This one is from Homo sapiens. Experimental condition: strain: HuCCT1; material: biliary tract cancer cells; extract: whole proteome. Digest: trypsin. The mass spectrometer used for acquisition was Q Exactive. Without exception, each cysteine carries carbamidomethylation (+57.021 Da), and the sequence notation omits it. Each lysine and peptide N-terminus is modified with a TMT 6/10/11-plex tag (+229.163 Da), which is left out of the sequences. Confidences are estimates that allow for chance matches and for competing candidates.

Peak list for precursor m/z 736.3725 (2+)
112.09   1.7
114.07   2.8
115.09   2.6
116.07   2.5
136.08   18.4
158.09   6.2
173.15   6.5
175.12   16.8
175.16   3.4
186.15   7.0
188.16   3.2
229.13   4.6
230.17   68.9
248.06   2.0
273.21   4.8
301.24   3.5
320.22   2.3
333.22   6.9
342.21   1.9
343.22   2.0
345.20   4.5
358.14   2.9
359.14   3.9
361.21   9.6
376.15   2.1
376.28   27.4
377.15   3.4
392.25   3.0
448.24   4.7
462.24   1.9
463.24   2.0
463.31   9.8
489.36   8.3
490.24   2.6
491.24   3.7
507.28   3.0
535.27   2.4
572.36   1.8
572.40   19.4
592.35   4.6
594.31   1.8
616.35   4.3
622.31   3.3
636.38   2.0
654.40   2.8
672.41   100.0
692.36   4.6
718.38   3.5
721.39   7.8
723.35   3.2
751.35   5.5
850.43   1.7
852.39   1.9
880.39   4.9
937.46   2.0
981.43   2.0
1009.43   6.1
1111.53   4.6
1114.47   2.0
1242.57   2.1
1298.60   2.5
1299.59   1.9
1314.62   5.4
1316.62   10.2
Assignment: MSSSEEESK
P(correct): 99%
Competing matches: nothing close
Modifications: only the fixed ones | Molecular formula: C54[13C]8H104N12[15N]2O24S | Theoretical neutral mass: 1470.7278 Da | Share of listed intensity explained: 38% | Cleavages seen: 8 of 8 | Source protein: Tyrosine--tRNA ligase, cytoplasmic (YARS1, P54577) | Species: Homo sapiens | Order taken from the database: none
Matched peaks: cleaved tag 230.17; y1 376.28; y2 463.31; b1 361.21; y4 721.39; a1 333.22; b7 1009.43; b5 751.35; b6 880.39; b2 448.24; y3 592.35; y8 1111.53; b4 622.31; a5 723.35; a3 507.28; b3 535.27; a7 981.43; y6 937.46; a6 852.39; a4 594.31; y5 850.43